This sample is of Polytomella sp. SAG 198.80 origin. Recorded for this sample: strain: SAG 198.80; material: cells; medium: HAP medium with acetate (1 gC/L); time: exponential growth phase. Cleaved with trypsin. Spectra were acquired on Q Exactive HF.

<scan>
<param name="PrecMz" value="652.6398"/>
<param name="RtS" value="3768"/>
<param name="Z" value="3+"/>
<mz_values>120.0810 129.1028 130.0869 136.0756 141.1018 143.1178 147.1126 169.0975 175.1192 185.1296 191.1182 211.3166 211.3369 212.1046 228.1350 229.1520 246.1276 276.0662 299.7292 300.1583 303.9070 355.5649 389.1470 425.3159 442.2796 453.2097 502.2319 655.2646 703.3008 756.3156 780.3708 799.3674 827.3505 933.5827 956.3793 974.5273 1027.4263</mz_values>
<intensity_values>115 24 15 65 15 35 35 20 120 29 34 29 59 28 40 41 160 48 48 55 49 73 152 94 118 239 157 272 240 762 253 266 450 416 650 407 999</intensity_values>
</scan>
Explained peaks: 175.12 is y1, 453.21 is y3, 655.26 is y5, 756.32 is y6, 827.35 is y7, 956.38 is y8, 1027.43 is y9, 276.07 is b2, 389.15 is b3, 502.23 is b4, 703.30 is b6, 799.37 is b7-NH3, 185.13 is internal IA, 228.14 is internal LN, 136.08 is imm. Y
ID: C[Carbamidomethyl]DLLNSIIAEATSDYDR
Confidence: very high
Precursor error: +1.7 ppm
Matched intensity: 68%
Cleavages seen: 11 of 16
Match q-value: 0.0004
Source protein: Uncharacterized protein (PPAR00522_LOCUS16354, A0A7S0V829)
Protein positions: 373-389
Observed mass: 1954.898 Da
Residues whose order the peaks leave open: C1-D2, N5-S6, S13-D14, Y15-D16